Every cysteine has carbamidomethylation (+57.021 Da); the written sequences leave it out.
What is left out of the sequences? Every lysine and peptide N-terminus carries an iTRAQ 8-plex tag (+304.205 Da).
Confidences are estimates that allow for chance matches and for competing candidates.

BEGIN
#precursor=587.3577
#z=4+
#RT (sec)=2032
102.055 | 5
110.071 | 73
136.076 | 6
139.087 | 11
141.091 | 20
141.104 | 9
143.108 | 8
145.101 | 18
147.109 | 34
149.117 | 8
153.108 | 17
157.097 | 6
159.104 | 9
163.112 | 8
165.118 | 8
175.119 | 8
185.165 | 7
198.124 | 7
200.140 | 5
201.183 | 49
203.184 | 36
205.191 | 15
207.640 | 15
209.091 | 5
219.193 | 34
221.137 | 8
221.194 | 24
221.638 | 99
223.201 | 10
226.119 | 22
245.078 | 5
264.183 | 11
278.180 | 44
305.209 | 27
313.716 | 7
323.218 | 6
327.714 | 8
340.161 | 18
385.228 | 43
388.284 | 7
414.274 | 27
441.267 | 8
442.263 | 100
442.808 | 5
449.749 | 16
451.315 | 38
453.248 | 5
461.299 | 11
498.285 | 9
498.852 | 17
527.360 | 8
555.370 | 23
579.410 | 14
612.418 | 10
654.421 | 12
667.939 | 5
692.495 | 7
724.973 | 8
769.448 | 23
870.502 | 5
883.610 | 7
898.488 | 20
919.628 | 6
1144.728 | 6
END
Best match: HLVDEPQNLIKK
Assignment confidence: 0.99
Alternative assignments: none
Modified residues: only the fixed ones
Calculated mass: 2345.4199 Da
Intensity explained: 56%
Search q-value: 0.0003
Peak identities: 102.055 [immonium E], 110.071 [immonium H], 198.124 [internal PQ-CO], 221.638 [b1^2], 226.119 [internal PQ], 245.078 [internal DE], 278.180 [b2^2], 305.209 [whole tag], 327.714 [b3^2], 340.161 [internal PQN], 385.228 [b4^2], 414.274 [a1], 442.263 [b1], 449.749 [b5^2], 451.315 [y1], 498.852 [y3^2], 527.360 [a2], 612.418 [y5^2], 654.421 [b3], 667.939 [y6-NH3^2], 724.973 [y7^2], 769.448 [b4], 883.610 [y2], 898.488 [b5]

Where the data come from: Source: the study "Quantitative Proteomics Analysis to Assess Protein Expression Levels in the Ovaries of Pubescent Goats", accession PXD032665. The sample analysed here came from Capra hircus. Digestion of the proteins employed trypsin. The experiment used Q Exactive HF as its mass spectrometer.